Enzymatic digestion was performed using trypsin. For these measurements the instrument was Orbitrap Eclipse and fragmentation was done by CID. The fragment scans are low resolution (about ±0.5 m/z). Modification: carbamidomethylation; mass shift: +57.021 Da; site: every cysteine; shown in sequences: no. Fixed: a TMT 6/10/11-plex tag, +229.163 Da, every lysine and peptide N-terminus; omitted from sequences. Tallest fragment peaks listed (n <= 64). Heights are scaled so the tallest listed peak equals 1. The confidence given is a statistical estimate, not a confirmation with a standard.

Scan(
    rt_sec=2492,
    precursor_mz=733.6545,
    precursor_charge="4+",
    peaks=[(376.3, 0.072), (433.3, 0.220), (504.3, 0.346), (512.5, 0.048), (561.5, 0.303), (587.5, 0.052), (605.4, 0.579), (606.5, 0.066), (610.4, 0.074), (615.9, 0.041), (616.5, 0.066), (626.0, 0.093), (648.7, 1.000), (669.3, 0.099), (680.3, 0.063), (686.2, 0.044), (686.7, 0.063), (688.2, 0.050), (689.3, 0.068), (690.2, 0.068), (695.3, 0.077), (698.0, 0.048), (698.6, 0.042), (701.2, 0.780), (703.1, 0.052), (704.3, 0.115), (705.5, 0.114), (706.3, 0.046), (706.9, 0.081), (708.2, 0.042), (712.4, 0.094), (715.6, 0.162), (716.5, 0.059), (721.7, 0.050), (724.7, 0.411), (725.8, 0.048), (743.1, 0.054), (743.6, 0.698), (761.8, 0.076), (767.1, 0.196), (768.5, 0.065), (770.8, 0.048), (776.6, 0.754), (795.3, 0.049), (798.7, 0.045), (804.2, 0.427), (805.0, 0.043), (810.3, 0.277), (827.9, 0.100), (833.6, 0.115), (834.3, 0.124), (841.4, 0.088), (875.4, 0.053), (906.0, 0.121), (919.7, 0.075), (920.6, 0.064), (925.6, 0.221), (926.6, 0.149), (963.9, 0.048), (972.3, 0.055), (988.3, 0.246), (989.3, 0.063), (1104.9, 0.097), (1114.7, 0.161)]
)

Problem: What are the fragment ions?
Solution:
376.3 → y1
433.3 → y2
504.3 → y3
561.5 → y14^3 or b7^2
605.4 → y4
606.5 → y4 M+1
626.0 → b8^2
648.7 → b14^3
704.3 → y5
743.6 → b17^3
827.9 → b11-H2O^2 or b20-H2O^3
841.4 → y14^2
875.4 → y7
906.0 → y15^2 or b13-H2O^2
1104.9 → y20^2
1114.7 → b17^2

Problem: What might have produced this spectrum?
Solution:
* KHGGPADEERHVGDLGNVTAGK (99%)

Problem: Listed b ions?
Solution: b8, b14 and b17.

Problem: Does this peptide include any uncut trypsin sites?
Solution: 2 in total, after K1 and R10.

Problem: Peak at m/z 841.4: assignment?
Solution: The m/z 841.4 peak is y14^2, meaning the last 14 residues (ERHVGDLGNVTAGK), charge 2+.